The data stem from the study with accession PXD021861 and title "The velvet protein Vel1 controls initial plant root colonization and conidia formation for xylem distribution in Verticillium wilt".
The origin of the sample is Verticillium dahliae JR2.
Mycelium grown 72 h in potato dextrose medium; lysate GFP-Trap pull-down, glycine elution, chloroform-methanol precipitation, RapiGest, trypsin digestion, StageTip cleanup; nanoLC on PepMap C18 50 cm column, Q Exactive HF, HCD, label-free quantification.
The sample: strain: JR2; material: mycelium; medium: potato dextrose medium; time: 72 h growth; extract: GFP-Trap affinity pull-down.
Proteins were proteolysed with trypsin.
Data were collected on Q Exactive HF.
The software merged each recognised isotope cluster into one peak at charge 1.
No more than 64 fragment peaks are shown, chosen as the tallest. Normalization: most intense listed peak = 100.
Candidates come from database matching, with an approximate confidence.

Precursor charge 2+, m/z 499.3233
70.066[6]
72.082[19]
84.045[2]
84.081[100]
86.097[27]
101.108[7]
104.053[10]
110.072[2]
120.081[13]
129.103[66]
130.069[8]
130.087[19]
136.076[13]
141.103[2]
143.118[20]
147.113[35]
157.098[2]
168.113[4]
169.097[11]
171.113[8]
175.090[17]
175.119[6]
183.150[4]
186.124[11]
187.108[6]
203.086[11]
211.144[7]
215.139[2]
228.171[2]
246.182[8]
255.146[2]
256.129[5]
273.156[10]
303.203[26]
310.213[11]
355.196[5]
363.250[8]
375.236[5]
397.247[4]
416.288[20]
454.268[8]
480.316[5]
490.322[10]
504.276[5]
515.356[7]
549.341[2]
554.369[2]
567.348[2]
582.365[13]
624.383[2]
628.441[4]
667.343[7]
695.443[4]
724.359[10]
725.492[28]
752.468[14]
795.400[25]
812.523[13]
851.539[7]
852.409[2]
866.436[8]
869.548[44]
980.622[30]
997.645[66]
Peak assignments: P immonium (70.066), V immonium (72.082), K-17 immonium (84.081), L/I immonium (86.097), a1 (101.108), y1-18 (129.103), y1-17 (130.087), int(IG-28) (143.118), y1 (147.113), int(GV) (157.098), b2-18 (168.113), b2-17 (169.097), int(IG) (171.113), int(PL-28) (183.150), b2 (186.124), int(PL) (211.144), y2-18 (228.171), y2 (246.182), b3-18 (255.146), b3-17 (256.129), b3 (273.156), y3 (303.203), int(PLV) (310.213), int(GSPL) (355.196), y7(2+) (363.250), int(SPLV) (397.247), y4 (416.288), int(PLVIG) (480.316), parent-18(2+) (490.322), y5 (515.356), a6 (554.369), b6 (582.365), y6 (628.441), b7 (695.443), y7 (725.492), b8 (752.468), y8 (812.523), b9 (851.539), y9 (869.548), parent (997.645)
Peptide matches:
  KGSPLVIGVK	0.99
Mods: none
Chemical formula: C46H84N12O12
Theoretical neutral mass: 996.6332 Da
From protein: glutamine--fructose-6-phosphate transaminase (isomerizing) (BJF96_g2145, A0A2J8DGY3)
Organism: Verticillium dahliae
Observed mass: 996.632 Da